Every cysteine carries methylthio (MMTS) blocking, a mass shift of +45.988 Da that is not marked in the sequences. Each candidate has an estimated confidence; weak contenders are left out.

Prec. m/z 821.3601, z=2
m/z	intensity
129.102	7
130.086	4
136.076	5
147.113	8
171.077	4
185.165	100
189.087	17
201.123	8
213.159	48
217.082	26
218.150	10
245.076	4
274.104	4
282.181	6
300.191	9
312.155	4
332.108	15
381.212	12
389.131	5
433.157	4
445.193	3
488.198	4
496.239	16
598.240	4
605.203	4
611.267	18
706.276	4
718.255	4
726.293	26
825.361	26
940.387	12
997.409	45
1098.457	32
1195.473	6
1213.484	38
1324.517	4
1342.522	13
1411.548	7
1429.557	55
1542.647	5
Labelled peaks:
147.113 → y1 +K
218.150 → y2 +A
381.212 → y3 +Y
496.239 → y4 +D
611.267 → y5 +D
726.293 → y6 +D
825.361 → y7 +V
940.387 → y8 +D
997.409 → y9 +G
1098.457 → y10 +T
1213.484 → y11 +D
1342.522 → y12 +E
1429.557 → y13 +S
1542.647 → y14 +L
213.159 → b2 +VL
300.191 → b3 +S
129.102 → y1-H2O
130.086 → y1-NH3
201.123 → y2-NH3
1195.473 → y11-H2O
598.240 → y11-H2O^2+
1324.517 → y12-H2O
1411.548 → y13-H2O
706.276 → y13-H2O^2+
282.181 → b3-H2O
185.165 → a2
189.087 → internal-SE-CO
217.082 → internal-SE
245.076 → internal-ED
274.104 → internal-DTG
332.108 → internal-SED
389.131 → internal-DTGD
433.157 → internal-SEDT
445.193 → internal-LSED
136.076 → immonium Y
Call: VLSEDTGDVDDDYAK
Certainty: confident, 99%
PTMs: none
Elemental formula: C68H104N16O31
Mass error: +0.2 ppm
Intensity explained: 97%
Taxon: Marchantia polymorpha
Residues the ladder does not order: none

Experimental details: Sample: Marchantia polymorpha. Enzymatic digestion was performed using trypsin. For these measurements the instrument was Orbitrap Exploris 480 and fragmentation was done by HCD.